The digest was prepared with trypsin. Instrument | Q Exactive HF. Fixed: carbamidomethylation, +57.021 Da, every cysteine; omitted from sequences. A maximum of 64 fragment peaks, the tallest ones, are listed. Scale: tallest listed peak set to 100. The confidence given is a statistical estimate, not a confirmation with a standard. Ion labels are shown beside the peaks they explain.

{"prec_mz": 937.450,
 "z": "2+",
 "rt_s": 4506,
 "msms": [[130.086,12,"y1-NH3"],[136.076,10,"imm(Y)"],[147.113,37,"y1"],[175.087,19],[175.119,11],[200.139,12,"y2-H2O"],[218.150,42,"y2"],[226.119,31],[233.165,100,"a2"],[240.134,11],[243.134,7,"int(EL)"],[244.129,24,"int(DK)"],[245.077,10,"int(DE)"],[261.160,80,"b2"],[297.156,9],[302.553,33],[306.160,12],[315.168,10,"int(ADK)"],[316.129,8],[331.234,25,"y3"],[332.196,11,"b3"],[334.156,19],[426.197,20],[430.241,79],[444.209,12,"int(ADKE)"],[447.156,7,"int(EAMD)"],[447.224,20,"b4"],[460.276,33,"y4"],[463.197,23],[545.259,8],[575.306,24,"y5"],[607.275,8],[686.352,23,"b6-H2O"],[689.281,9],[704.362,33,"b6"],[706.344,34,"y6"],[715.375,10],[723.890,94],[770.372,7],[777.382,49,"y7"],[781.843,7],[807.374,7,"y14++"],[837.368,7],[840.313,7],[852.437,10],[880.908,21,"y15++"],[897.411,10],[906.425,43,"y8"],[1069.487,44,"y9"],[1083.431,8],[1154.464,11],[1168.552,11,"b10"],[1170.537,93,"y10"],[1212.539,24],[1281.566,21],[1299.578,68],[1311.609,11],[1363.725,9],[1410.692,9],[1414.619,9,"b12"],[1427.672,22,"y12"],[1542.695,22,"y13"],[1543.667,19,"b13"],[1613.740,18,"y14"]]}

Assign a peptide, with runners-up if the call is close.
LFADKETYEAMDELAK - confident

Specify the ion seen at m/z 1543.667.
The peak at m/z 1543.667 is assigned to b13, which represents the first 13 residues (LFADKETYEAMDE), charge 1+.

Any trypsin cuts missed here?
Total missed: 1 (after K5).

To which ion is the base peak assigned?
Ion a2 is the peak at m/z 233.165: the first 2 residues (LF), charge 1+, minus CO.

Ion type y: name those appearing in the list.
y1, y2, y3, y4, y5, y6, y7, y8, y9, y10, y12, y13, y14 and y15.